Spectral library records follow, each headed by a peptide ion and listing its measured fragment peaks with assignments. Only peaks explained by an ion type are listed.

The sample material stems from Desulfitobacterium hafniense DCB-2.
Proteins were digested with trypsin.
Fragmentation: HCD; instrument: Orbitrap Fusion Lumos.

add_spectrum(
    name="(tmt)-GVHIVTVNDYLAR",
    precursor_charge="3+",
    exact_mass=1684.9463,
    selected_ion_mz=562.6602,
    mz=np.array([110.072, 136.077, 158.094, 173.131, 175.121, 183.115, 185.167, 186.126, 201.126, 202.085, 213.162, 214.121, 229.132, 230.080, 230.173, 246.159, 249.163, 251.106, 259.200, 262.167, 277.158, 279.101, 287.195, 318.710, 329.150, 342.218, 358.270, 359.245, 368.245, 386.265, 393.146, 409.764, 418.769, 430.199, 495.331, 505.284, 506.232, 522.311, 523.325, 608.417, 636.412, 637.339, 734.357, 735.482, 751.383, 850.453, 934.482, 951.501, 1050.571]),
    intensity=np.array([356, 94, 48, 131, 216, 27, 51, 12, 66, 13, 16, 14, 58, 55, 33, 47, 28, 25, 17, 869, 19, 17, 137, 221, 45, 33, 240, 45, 45, 741, 86, 142, 20, 33, 195, 15, 11, 244, 999, 23, 59, 44, 22, 12, 128, 76, 16, 197, 101]),
    assignment=["imm H", "imm Y", "y1-NH3", "internal VT-CO", "y1", "internal VT-H2O", "internal IV-CO", "internal VN-CO", "internal VT", "internal ND-CO", "internal IV", "internal VN", "y2-NH3", "internal ND", "intact tag", "y2", "internal YL-CO", "internal DY-CO", "a1", "b3 2+", "internal YL", "internal DY", "b1", "b4 2+", "internal VND", "y3-NH3", "a2", "y3", "b5 2+", "b2", "internal NDY", "b6-H2O 2+", "b6 2+", "internal TVND", "a3", "y4-NH3", "internal NDYL", "y4", "b3", "a4", "b4", "y5", "y6-NH3", "b5", "y6", "y7", "y8-NH3", "y8", "y9"]
)
P(correct): 99%

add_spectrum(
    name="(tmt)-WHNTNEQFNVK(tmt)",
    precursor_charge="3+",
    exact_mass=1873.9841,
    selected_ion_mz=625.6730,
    mz=np.array([101.071, 110.072, 120.081, 216.099, 230.172, 244.094, 252.111, 262.120, 277.160, 334.182, 375.701, 376.278, 384.706, 388.257, 416.253, 432.722, 433.216, 441.728, 475.348, 497.244, 497.738, 506.250, 525.317, 553.312, 561.767, 570.279, 572.365, 589.391, 639.361, 667.356, 719.434, 736.461, 740.409, 768.405, 847.494, 864.519, 882.448, 983.496, 1011.491, 1139.550, 1140.552]),
    intensity=np.array([57, 109, 192, 140, 607, 70, 59, 53, 227, 533, 261, 999, 256, 106, 371, 168, 168, 275, 530, 107, 166, 452, 185, 720, 138, 131, 149, 766, 66, 317, 70, 603, 68, 146, 154, 108, 160, 89, 195, 48, 61]),
    assignment=["imm Q", "imm H", "imm F", "internal NT", "intact tag", "internal NE", "internal HN", "internal FN", "b2 2+", "b3 2+", "b4-H2O 2+", "y1", "b4 2+", "a1", "b1", "b5-H2O 2+", "b5-NH3 2+", "b5 2+", "y2", "b6-H2O 2+", "b6-NH3 2+", "b6 2+", "a2", "b2", "b7-NH3 2+", "b7 2+", "y3-NH3", "y3", "a3", "b3", "y4-NH3", "y4", "a4", "b4", "y5-NH3", "y5", "b5", "a6", "b6", "b7", "b7 isotope"]
)
P(correct): 99%

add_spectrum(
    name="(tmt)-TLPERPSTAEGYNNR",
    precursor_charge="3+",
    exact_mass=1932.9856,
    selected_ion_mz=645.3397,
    mz=np.array([112.087, 136.076, 158.093, 175.120, 227.104, 230.171, 272.137, 303.224, 331.220, 386.180, 413.755, 416.309, 426.294, 444.305, 623.293, 632.808, 639.333, 639.669, 642.406, 656.362, 670.401, 684.874, 685.375, 745.856, 752.336, 766.406, 766.907, 809.477, 823.373, 823.429, 924.422, 1011.453, 1090.496, 1091.486, 1108.507, 1473.677, 1474.678]),
    intensity=np.array([144, 301, 96, 341, 80, 248, 135, 124, 363, 110, 195, 142, 79, 843, 423, 109, 71, 236, 112, 176, 274, 287, 376, 140, 260, 133, 179, 271, 250, 100, 211, 202, 81, 109, 999, 77, 83]),
    assignment=["imm R-NH3", "imm Y", "y1-NH3", "y1", "internal PE", "intact tag", "y2-NH3", "a1", "b1", "y3-NH3", "b5 2+", "a2", "b2-H2O", "b2", "y5", "y11 2+", "precursor-H2O 3+", "precursor-NH3 3+", "a4", "b10 2+", "b4", "b11 2+", "b11 2+ isotope", "y13 2+", "y6", "b12 2+", "b12 2+ isotope", "b5-NH3", "y7", "b13 2+", "y8", "y9", "y10-H2O", "y10-NH3", "y10", "y13-NH3", "y13-NH3 isotope"]
)
P(correct): 99%

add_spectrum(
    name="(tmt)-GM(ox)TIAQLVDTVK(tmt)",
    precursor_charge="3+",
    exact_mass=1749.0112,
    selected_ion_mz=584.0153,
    mz=np.array([101.071, 230.172, 376.279, 434.231, 457.336, 475.348, 507.284, 517.268, 535.279, 576.396, 620.367, 648.363, 655.403, 673.415, 691.423, 719.401, 772.482, 783.462, 790.492, 819.464, 847.460, 903.576, 960.544, 961.544]),
    intensity=np.array([144, 818, 999, 75, 72, 402, 67, 65, 431, 425, 136, 470, 167, 119, 739, 400, 103, 314, 317, 119, 751, 83, 92, 100]),
    assignment=["imm Q", "intact tag", "y1", "b2", "y2-H2O", "y2", "a3", "b3-H2O", "b3", "y3", "a4", "b4", "b5-CH4SO", "y4-H2O", "y4", "b5", "y5-H2O", "b6-CH4SO", "y5", "a6", "b6", "y6", "b7", "b7 isotope"]
)
P(correct): 99%